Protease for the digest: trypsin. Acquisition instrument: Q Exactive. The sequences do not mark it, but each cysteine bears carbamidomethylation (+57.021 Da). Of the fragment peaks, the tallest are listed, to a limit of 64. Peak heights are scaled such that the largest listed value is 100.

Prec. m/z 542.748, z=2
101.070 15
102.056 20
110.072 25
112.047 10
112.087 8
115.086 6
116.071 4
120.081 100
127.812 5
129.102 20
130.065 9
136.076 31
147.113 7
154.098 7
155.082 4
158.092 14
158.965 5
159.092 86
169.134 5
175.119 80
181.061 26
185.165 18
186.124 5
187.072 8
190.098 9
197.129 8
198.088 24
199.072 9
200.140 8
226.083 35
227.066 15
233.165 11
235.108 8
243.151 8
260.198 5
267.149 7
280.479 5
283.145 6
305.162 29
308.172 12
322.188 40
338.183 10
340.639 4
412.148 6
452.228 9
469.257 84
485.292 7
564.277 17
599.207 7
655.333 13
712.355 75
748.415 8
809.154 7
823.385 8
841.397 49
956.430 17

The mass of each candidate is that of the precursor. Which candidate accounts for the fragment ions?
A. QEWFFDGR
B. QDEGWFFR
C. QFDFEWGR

Answer B: QDEGWFFR.

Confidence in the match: 99%
Annotated peaks:
175.119 y1
322.188 y2
469.257 y3
655.333 y4
712.355 y5
841.397 y6
956.430 y7
158.092 y1-NH3
305.162 y2-NH3
452.228 y3-NH3
823.385 y6-H2O
226.083 b2-H2O
227.066 b2-NH3
412.148 b4-H2O
599.207 b5-NH3
101.070 a1
187.072 internal EG
102.056 immonium E
112.087 immonium R-NH3
120.081 immonium F
159.092 immonium W